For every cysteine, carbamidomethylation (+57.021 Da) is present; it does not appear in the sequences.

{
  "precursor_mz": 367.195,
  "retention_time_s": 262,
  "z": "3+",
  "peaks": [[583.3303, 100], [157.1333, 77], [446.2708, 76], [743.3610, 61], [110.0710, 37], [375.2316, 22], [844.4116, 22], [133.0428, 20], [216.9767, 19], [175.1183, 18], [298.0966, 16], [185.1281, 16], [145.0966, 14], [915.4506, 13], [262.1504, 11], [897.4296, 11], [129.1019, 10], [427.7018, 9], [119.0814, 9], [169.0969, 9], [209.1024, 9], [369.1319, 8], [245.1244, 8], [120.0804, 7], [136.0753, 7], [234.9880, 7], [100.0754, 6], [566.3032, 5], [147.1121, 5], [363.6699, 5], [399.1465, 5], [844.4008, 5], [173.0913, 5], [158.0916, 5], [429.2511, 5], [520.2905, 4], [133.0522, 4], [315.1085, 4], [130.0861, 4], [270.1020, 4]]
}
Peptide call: ALATCHALSR, 99%
Molecular formula: C45H78N16O14S | Calculated mass: 1098.5604 Da | Matched intensity: 83% | Bond coverage: 8 of 9 | Order not fixed by the main ion series: A1-L2
Annotation:
immonium H 110.0710
immonium C(cam) 133.0428
internal AT-CO 145.0966
a2 157.1333
y1-NH3 158.0916
internal AT 173.0913
y1 175.1183
b2 185.1281
internal HA 209.1024
y2-NH3 245.1244
y2 262.1504
internal CH-CO 270.1020
internal CH 298.0966
y6-NH3 2+ 363.6699
internal CHA 369.1319
y3 375.2316
internal TCH 399.1465
y4 446.2708
y5-NH3 566.3032
y5 583.3303
y6 743.3610
y7 844.4116
y8-H2O 897.4296
y8 915.4506

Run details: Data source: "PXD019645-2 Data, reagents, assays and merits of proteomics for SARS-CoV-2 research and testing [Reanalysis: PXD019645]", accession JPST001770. Digested with trypsin. Instrument: Orbitrap Fusion Lumos.